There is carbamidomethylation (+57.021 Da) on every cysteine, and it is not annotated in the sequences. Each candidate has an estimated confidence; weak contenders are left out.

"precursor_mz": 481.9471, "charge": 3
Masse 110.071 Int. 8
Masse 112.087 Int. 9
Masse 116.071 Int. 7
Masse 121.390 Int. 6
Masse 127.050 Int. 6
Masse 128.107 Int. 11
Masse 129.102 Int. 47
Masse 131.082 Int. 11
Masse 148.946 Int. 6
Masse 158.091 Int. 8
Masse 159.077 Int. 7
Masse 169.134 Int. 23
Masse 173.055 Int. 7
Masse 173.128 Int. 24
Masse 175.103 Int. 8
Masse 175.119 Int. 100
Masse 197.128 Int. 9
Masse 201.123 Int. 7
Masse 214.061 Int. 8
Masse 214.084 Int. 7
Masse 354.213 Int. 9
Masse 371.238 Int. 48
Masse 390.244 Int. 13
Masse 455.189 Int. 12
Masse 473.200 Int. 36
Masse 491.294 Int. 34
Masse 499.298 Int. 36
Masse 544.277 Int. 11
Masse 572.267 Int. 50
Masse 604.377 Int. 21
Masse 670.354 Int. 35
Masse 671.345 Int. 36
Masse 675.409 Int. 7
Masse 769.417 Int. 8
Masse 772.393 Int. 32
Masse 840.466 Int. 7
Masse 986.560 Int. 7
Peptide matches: {"VTTRPDVALTSKR": "very high"}
Mods: none; Molecular formula: C61H110N20O20; Precursor error: -0.7 ppm; Share of listed intensity explained: 39%; Cleavages seen: 8 of 12; Order not shown by the fragments: V1-T2, T3-R4, P5-D6, S11-K12
Explained peaks: imm(R-NH3) (112.087); y1-NH3 (158.091); a2 (173.128); y1 (175.119); b2 (201.123); y3 (390.244); y4 (491.294); y5 (604.377); b6 (670.354); y6 (675.409); b7 (769.417); b8 (840.466); y9 (986.560)
Apparently also in the isolation window: KGDGDVVTGDQPVR (3+), giving y3 (371.238); b5 (473.200); y4 (499.298); b6 (572.267); y6 (671.345); y7 (772.393)

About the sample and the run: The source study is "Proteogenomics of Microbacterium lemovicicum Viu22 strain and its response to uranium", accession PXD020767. Source organism: Microbacterium sp. LEw-1055. Experimental condition: strain: Viu22. Proteins were subjected to digestion with trypsin. Data were collected on Q Exactive HF.